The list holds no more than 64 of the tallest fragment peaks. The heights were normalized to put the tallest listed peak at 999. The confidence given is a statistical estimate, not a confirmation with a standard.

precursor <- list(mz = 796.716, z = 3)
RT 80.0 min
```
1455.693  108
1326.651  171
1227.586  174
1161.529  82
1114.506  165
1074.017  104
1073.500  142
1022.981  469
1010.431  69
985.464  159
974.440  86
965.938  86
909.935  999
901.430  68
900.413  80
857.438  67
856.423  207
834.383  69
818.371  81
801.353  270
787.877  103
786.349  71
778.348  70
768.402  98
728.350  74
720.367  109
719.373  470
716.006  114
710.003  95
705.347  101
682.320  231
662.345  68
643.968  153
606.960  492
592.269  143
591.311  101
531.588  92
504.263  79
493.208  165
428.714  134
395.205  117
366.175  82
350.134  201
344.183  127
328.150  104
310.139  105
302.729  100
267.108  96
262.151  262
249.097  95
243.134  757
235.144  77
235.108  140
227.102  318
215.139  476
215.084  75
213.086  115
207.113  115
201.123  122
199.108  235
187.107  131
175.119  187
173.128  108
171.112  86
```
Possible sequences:
  IETPEPEHEVIEEHGASLESR 99%
Modifications: none | Theoretical neutral mass: 2387.1241 Da | Intensity explained: 70% | Bond coverage: 15 of 20 | From protein: RRM domain-containing protein (rbd-1, Q9XU67) | Location: 244-264 | Precursor neutral mass: 2387.126 Da | Order not fixed by the main ion series: I1-E2, P6-H8, S17-E19
Peak identities: {"y1": 175.119, "y2": 262.151, "y5": 591.311, "y6": 662.345, "y7": 719.373, "y8": 856.423, "y8++": 428.714, "y9": 985.464, "y10": 1114.506, "y11": 1227.586, "y12": 1326.651, "y13": 1455.693, "y13++": 728.350, "y16++": 909.935, "y17++": 974.440, "y18++": 1022.981, "y18+++": 682.320, "y19++": 1073.500, "y19+++": 716.006, "b2": 243.134, "b3": 344.183, "b10": 1161.529, "y14-H2O++": 787.877, "y16-NH3++": 901.430, "y17-NH3++": 965.938, "b7-H2O": 778.348, "a2": 215.139, "internal TP-CO": 171.112, "internal SL-CO": 173.128, "internal TP": 199.108, "internal SL": 201.123, "internal PE": 227.102, "internal EH-H2O": 249.097, "internal EH": 267.108, "internal ETP-H2O": 310.139, "internal ETP": 328.150, "internal HEV": 366.175, "internal PEHEV": 592.269}

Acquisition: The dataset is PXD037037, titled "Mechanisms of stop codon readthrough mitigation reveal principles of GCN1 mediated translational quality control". Organisms in this study: Caenorhabditis elegans and Homo sapiens. The proteins were cleaved with trypsin. Precursors were fragmented using HCD; instrument: Q Exactive HF.